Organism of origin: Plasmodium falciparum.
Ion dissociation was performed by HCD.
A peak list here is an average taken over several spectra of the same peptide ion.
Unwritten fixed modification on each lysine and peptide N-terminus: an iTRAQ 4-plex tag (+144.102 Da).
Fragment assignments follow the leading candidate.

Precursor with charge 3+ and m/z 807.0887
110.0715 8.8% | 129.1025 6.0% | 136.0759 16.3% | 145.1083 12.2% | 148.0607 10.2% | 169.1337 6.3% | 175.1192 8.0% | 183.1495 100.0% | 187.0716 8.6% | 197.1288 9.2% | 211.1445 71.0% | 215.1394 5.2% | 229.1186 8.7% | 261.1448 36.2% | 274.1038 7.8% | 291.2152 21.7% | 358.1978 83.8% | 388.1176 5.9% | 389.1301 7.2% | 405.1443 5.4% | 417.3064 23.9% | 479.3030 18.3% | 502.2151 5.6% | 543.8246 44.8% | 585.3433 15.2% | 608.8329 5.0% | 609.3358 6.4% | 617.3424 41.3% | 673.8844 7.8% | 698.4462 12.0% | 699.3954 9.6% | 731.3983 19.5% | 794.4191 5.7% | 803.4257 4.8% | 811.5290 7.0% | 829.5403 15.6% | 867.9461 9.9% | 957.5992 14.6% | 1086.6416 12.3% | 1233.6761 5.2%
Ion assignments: 148.0607 [y_1+], 261.1448 [y_2+], 358.1978 [y_3+], 417.3064 [b_1+], 829.5403 [b_5+], 957.5992 [b_6+], 479.3030 [b_6++], 1086.6416 [b_7+], 543.8246 [b_7++], 1233.6761 [b_8+], 617.3424 [b_8++], 673.8844 [b_9++], 731.3983 [b_10++], 803.4257 [b_12++], 867.9461 [b_13++], 698.4462 [b_4-H2O+], 811.5290 [b_5-H2O+], 608.8329 [b_8-NH3++], 794.4191 [b_12-H2O++], 169.1337 [internal VP-CO], 183.1495 [internal PL-CO], 187.0716 [internal GE], 197.1288 [internal VP], 211.1445 [internal PL], 215.1394 [internal TI], 229.1186 [internal ID], 274.1038 [internal SGE], 389.1301 [internal DSGE], 405.1443 [internal QEM[Oxidation]], 145.1083 [tag ion], 609.3358 [b_8-NH3++ 13C]
Match: KPTTIQEM[Oxidation]IDSGEIDVPLE
Est. probability: 99%
Competing matches: nothing close
Mods: oxidation on M8
Calculated monoisotopic mass: 2418.2443 Da
Share of listed intensity explained: 87%
Residues the ladder does not order: P2-I5, S11-G12, I14-V16